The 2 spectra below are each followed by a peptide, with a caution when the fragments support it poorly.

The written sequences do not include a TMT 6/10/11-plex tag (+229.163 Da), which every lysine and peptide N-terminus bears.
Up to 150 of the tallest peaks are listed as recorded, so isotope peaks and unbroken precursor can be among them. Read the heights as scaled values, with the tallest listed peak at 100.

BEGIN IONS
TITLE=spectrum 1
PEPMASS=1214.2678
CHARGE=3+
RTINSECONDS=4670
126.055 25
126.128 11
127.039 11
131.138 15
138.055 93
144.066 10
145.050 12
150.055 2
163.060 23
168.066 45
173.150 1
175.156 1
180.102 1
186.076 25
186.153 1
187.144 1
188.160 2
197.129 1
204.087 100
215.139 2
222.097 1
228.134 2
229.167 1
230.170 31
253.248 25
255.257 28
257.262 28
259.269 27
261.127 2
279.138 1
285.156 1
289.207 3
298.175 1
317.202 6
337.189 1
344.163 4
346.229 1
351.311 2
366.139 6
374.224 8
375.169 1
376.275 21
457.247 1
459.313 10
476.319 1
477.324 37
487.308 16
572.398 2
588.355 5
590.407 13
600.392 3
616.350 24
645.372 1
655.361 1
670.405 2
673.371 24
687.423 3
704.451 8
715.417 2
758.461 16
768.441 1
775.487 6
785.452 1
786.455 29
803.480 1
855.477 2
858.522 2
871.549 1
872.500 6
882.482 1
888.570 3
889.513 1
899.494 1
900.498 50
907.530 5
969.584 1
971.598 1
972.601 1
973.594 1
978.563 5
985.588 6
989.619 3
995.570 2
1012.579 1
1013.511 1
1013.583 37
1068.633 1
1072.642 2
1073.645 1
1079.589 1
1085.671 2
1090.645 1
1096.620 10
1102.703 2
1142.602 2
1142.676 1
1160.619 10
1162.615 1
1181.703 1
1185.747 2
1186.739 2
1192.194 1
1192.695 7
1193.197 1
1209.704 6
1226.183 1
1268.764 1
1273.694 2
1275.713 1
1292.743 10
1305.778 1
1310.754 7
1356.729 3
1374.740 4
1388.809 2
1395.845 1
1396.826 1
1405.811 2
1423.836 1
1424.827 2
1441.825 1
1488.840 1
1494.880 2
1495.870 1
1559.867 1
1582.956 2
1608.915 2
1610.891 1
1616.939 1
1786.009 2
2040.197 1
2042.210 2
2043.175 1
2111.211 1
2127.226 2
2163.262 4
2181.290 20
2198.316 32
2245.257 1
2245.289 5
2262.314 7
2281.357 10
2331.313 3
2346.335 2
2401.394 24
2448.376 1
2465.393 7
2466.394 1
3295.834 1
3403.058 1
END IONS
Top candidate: SGLEGLNLM[Oxidation]LTLAN[Glycan:HexNAc2Hex6]ITK, 0.90
Formula: C146[13C]8H264N24[15N]2O70S
Measured neutral mass: 3639.782 Da
Order taken from the database: none
Fragment annotation: 376.275 = y1; 477.324 = y2; 590.407 = y3; 704.451 = y4; 775.487 = y5; 888.570 = y6; 989.619 = y7; 1102.703 = y8; 317.202 = b1; 374.224 = b2; 487.308 = b3; 616.350 = b4; 673.371 = b5; 786.455 = b6; 900.498 = b7; 1013.583 = b8; 1160.619 = b9; 1273.694 = b10; 1374.740 = b11; 1786.009 = b15; 572.398 = y3-H2O; 687.423 = y4-NH3; 758.461 = y5-NH3; 871.549 = y6-NH3; 972.601 = y7-NH3; 1085.671 = y8-NH3; 1185.747 = y9-CH4SO; 995.570 = b8-H2O; 1096.620 = b9-CH4SO; 1142.602 = b9-H2O; 1209.704 = b10-CH4SO; 1310.754 = b11-CH4SO; 1356.729 = b11-H2O; 1423.836 = b12-CH4SO; 1494.880 = b13-CH4SO; 1608.915 = b14-CH4SO; 289.207 = a1; 346.229 = a2; 459.313 = a3; 588.355 = a4; 645.372 = a5; 872.500 = a7; 985.588 = a8; 138.055 = oxonium HexNAc fragment; 144.066 = oxonium HexNAc fragment; 168.066 = oxonium HexNAc-2H2O; 186.076 = oxonium HexNAc-H2O; 204.087 = oxonium HexNAc; 366.139 = oxonium HexHexNAc; 2262.314 = Y0; 2465.393 = Y1; 187.144 = int. LT-CO; 197.129 = int. LT-H2O; 215.139 = int. LT; 228.134 = int. LN; 261.127 = int. LM[Oxidation]; 285.156 = int. GLN; 375.169 = int. NLM[Oxidation]; 230.170 = whole tag; 126.128 = reporter ion; 131.138 = reporter ion; 2466.394 = Y1 13C

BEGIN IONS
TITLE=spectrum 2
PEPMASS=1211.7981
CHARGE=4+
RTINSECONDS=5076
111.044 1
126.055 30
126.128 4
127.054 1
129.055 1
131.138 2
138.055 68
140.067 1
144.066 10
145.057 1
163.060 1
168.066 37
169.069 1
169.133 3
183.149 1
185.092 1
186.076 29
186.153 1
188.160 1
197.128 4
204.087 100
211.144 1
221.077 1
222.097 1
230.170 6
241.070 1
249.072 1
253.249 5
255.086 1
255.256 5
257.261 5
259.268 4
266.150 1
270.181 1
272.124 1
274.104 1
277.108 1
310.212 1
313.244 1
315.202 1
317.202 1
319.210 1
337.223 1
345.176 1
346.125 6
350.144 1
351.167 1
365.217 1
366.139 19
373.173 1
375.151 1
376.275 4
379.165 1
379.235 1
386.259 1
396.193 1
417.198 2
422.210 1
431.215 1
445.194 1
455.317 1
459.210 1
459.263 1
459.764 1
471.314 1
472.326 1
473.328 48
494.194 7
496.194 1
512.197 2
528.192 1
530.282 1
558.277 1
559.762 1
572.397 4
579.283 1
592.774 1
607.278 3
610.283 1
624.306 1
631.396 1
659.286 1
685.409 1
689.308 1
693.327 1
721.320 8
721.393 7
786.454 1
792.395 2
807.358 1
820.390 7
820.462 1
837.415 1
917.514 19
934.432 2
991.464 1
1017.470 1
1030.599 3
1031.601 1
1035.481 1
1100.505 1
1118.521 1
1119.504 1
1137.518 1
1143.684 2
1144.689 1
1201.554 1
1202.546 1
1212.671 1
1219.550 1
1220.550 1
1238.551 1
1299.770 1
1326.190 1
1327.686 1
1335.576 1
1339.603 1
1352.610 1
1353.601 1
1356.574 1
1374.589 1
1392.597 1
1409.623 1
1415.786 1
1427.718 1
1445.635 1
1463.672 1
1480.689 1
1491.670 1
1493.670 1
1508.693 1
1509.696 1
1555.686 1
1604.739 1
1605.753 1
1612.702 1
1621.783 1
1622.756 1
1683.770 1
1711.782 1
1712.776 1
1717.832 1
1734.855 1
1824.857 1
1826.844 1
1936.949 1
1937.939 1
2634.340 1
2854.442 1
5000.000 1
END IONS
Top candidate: not identified
Measured neutral mass: 4843.163 Da

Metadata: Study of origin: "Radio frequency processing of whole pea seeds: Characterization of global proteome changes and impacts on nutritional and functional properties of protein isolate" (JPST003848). Sample organism: Lathyrus oleraceus subsp. oleraceus. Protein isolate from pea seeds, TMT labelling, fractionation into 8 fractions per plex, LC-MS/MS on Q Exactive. Experimental condition: material: seed protein isolate. Digestion was done with trypsin. The mass spectrometer used for acquisition was Q Exactive.